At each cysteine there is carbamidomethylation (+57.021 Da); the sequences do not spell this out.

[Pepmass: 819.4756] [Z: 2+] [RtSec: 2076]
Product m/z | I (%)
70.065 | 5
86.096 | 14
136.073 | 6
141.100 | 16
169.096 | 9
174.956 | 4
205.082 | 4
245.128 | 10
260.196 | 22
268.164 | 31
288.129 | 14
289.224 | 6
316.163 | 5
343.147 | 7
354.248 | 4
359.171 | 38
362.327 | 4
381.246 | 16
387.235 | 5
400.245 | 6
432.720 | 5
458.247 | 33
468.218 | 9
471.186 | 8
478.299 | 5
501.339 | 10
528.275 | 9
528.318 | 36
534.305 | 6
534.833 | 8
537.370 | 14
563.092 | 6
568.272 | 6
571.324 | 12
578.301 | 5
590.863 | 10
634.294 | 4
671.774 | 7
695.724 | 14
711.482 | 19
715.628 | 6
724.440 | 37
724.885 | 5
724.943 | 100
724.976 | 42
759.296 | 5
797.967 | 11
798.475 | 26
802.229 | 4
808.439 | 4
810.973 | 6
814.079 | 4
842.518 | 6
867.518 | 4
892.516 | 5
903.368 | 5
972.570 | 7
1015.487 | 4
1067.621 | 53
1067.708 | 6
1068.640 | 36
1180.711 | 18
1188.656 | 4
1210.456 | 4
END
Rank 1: (+43.01)-FPAVLPQMPLQLIK
Confidence in the match: fairly high
Other candidates: -
Calculated mass: 1636.9375 Da
Precursor mass error: -0.5 ppm
Matched intensity: 39%
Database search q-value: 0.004
Stretches of unproven order: P6-Q7, P9-L10, Q11-L12, I13-K14
Peak identities:
70.07 → imm(P)
86.10 → imm(L/I)
260.20 → y2
268.16 → int. PAV
288.13 → b2
359.17 → b3
458.25 → b4
478.30 → int. PAVLP
501.34 → y4
571.32 → b5
590.86 → y10 2+
711.48 → y6
724.44 → y13 2+
810.97 → p-NH3 2+
842.52 → y7
1067.62 → y9
1180.71 → y10

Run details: The peptides come from proteins digested with trypsin. Precursor fragmentation: CID.